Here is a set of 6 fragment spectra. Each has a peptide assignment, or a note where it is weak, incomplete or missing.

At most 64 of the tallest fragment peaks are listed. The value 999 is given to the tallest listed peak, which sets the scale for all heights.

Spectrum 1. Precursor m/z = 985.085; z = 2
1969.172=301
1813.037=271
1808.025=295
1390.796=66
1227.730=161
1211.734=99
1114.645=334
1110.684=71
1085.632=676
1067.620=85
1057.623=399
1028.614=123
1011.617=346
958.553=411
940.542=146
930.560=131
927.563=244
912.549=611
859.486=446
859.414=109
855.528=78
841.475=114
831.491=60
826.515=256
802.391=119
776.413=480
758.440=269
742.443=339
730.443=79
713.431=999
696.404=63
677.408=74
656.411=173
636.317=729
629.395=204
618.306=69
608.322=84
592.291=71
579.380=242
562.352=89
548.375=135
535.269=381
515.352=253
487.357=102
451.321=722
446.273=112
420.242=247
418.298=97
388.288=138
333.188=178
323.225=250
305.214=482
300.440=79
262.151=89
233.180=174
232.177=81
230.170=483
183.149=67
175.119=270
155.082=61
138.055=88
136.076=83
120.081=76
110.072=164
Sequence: [TMTpro]-PLNETVVGLYQK[TMTpro], 0.99
Stretches of unproven order: P1-L2
Assignments: 451.321 [y1], 579.380 [y2], 742.443 [y3], 855.528 [y4], 912.549 [y5], 1011.617 [y6], 1110.684 [y7], 1211.734 [y8], 515.352 [b2], 629.395 [b3], 758.440 [b4], 859.486 [b5], 958.553 [b6], 1057.623 [b7], 1114.645 [b8], 1227.730 [b9], 1390.796 [b10], 562.352 [y2-17], 841.475 [b5-18], 940.542 [b6-18], 487.357 [a2], 730.443 [a4], 831.491 [a5], 930.560 [a6], 1969.172 [prec], 136.076 [immonium Y], 305.214 [intact tag]

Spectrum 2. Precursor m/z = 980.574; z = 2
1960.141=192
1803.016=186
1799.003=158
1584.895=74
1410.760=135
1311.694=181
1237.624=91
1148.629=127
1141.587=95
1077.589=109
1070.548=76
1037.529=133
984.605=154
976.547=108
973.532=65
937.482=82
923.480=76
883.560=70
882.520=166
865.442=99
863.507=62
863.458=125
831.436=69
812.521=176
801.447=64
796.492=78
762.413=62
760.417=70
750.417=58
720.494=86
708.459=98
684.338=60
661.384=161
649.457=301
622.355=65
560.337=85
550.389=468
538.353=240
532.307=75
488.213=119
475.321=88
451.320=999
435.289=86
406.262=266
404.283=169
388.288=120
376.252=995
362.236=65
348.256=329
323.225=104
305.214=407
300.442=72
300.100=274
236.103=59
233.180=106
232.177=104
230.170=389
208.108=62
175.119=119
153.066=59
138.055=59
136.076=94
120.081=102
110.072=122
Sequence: [TMTpro]-APSTW[Oxidation]LTAYVVK[TMTpro], 0.90
Species: Homo sapiens
Stretches of unproven order: P2-S3
Assignments: 451.320 [y1], 550.389 [y2], 649.457 [y3], 812.521 [y4], 883.560 [y5], 984.605 [y6], 1584.895 [y11], 376.252 [b1], 560.337 [b3], 661.384 [b4], 863.458 [b5], 976.547 [b6], 1077.589 [b7], 1148.629 [b8], 1311.694 [b9], 1410.760 [b10], 348.256 [a1], 1960.141 [prec], 488.213 [internal PSTW[Oxidation]], 136.076 [immonium Y], 305.214 [intact tag]

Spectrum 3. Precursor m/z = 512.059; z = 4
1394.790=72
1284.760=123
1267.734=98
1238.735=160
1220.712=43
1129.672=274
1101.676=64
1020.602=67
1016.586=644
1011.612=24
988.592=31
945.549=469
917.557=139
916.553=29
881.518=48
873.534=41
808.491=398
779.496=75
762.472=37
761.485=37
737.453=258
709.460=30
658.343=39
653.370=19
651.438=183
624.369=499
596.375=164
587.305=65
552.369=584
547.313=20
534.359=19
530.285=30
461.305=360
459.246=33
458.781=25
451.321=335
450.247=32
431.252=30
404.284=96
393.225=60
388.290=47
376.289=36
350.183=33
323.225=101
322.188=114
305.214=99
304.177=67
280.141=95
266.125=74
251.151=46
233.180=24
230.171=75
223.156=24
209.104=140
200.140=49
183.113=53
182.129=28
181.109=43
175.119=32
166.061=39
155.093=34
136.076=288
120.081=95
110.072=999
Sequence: [TMTpro]-VGYLAHAIHQVTK[TMTpro], 0.99
Species: Homo sapiens
Stretches of unproven order: none
Assignments: 451.321 [y1], 552.369 [y2], 651.438 [y3], 779.496 [y4], 916.553 [y5], 458.781 [y5^2+], 404.284 [b1], 461.305 [b2], 624.369 [b3], 737.453 [b4], 808.491 [b5], 945.549 [b6], 1016.586 [b7], 1129.672 [b8], 1394.790 [b10], 534.359 [y2-18], 761.485 [y4-18], 762.472 [y4-17], 1220.712 [y8-17], 376.289 [a1], 596.375 [a3], 709.460 [a4], 917.557 [a6], 988.592 [a7], 1101.676 [a8], 181.109 [internal AH-28], 209.104 [internal AH], 223.156 [internal IH-28], 251.151 [internal IH], 266.125 [internal HQ], 280.141 [internal AHA], 322.188 [internal LAH], 393.225 [internal LAHA], 450.247 [internal AIHQ], 459.246 [internal HAIH], 110.072 [immonium H], 136.076 [immonium Y], 305.214 [intact tag]

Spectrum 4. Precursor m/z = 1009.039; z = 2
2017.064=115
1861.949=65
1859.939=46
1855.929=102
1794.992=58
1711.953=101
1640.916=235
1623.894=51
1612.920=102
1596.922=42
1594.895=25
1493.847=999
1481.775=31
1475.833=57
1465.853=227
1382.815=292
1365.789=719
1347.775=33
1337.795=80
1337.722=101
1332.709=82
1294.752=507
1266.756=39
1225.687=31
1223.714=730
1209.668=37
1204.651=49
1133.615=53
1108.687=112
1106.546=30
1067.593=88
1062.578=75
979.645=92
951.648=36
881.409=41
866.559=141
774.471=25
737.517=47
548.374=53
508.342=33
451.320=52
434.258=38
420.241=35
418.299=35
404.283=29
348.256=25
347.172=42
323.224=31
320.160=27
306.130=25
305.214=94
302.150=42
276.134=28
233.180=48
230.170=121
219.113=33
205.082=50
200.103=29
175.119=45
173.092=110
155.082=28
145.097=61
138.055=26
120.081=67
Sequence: [TMTpro]-K[TMTpro]EIEDAAQFATAD, 0.99
Species: Homo sapiens
Stretches of unproven order: A12-D13
Assignments: 205.082 [y2], 306.130 [y3], 737.517 [b1], 866.559 [b2], 979.645 [b3], 1108.687 [b4], 1223.714 [b5], 1294.752 [b6], 1365.789 [b7], 1493.847 [b8], 1640.916 [b9], 1711.953 [b10], 1347.775 [b7-18], 1475.833 [b8-18], 1623.894 [b9-17], 1794.992 [b11-18], 951.648 [a3], 1266.756 [a6], 1337.795 [a7], 1465.853 [a8], 1612.920 [a9], 2017.064 [prec], 145.097 [internal AT-28], 155.082 [internal AT-18], 173.092 [internal AT], 200.103 [internal AQ], 219.113 [internal FA], 276.134 [internal QF], 302.150 [internal FAT-18], 320.160 [internal FAT], 347.172 [internal AQF], 120.081 [immonium F], 305.214 [intact tag]

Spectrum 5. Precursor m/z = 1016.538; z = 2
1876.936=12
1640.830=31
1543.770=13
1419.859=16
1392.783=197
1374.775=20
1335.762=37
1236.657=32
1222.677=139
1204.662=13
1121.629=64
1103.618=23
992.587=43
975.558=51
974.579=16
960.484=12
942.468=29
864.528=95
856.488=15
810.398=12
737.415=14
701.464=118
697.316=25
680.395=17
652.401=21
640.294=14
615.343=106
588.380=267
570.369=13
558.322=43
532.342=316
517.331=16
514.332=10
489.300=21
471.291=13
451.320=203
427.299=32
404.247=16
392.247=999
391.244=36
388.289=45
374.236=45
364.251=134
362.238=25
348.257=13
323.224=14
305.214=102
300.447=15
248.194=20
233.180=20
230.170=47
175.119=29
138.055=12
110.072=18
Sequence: [+304.2071]-SPC[+47.9847]GLTEQYLHK[+304.2071], 0.40
Assignments: 451.320 [y1], 588.380 [y2], 701.464 [y3], 864.528 [y4], 992.587 [y5], 1121.629 [y6], 1222.677 [y7], 1335.762 [y8], 1392.783 [y9], 1543.770 [y10], 1640.830 [y11], 392.247 [b1], 489.300 [b2], 640.294 [b3], 697.316 [b4], 810.398 [b5], 570.369 [y2-18], 975.558 [y5-17], 1103.618 [y6-18], 1204.662 [y7-18], 1374.775 [y9-18], 471.291 [b2-18], 364.251 [a1], 110.072 [immonium H], 305.214 [intact tag]

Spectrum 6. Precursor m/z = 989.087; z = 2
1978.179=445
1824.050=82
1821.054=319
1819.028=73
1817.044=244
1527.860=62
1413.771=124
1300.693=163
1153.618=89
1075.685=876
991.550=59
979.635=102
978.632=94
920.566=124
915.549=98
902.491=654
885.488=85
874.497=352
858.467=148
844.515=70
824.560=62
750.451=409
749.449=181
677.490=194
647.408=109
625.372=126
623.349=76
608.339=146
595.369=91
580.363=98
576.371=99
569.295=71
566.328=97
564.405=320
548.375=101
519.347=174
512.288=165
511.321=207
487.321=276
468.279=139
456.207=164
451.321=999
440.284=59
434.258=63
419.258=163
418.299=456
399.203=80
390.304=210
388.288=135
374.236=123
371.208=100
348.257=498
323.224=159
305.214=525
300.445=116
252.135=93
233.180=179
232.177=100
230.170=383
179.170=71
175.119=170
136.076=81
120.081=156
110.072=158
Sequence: [TMTpro]-LTGAD[Dehydrated]GTPPGFLLK[TMTpro], 0.80 or [TMTpro]-LTGADGT[Dehydrated]PPGFLLK[TMTpro], 0.05
Localization is not certain.
Species: Homo sapiens
Assignments, assuming the first: 451.321 [y1], 564.405 [y2], 677.490 [y3], 824.560 [y4], 978.632 [y6], 1075.685 [y7], 418.299 [b1], 519.347 [b2], 576.371 [b3], 647.408 [b4], 902.491 [b7], 1153.618 [b10], 1300.693 [b11], 1413.771 [b12], 390.304 [a1], 548.375 [a3], 874.497 [a7], 252.135 [internal PPG], 399.203 [internal PPGF], 512.288 [internal PPGFL], 625.372 [internal PPGFLL], 120.081 [immonium F], 305.214 [intact tag], 979.635 [y6 isotope]

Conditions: Source species: Homo sapiens. Peptides were generated by digestion with trypsin. Run on Q Exactive HF-X. Note that fragments of known charge are reported as if singly charged.